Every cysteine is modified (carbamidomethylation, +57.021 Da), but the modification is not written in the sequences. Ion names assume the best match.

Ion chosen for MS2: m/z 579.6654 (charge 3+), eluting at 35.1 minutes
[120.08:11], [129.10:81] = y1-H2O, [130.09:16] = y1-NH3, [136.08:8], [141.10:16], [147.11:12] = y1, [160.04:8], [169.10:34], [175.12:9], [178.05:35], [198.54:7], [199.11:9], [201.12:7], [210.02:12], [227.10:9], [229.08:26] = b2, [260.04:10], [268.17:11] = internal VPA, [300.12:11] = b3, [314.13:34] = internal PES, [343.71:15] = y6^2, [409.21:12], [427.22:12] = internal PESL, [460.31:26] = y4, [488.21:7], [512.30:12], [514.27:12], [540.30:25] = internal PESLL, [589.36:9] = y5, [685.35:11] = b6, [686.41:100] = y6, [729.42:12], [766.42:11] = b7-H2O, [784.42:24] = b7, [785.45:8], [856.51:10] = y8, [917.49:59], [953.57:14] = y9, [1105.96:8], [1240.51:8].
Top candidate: [+42.0106]-ADAEKKVPAVPESLLK, secure, 99%
Precursor mass error: +1.4 ppm
Share of listed intensity explained: 59%
Bond coverage: 9 of 15
Precursor neutral mass: 1735.974 Da

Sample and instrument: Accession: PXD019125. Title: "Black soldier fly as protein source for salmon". Sample origin: Salmo salar. Sample details: material: skin mucus; time: 7 weeks of feeding. The sample was digested using trypsin. Spectra were acquired by HCD fragmentation; the instrument was Q Exactive.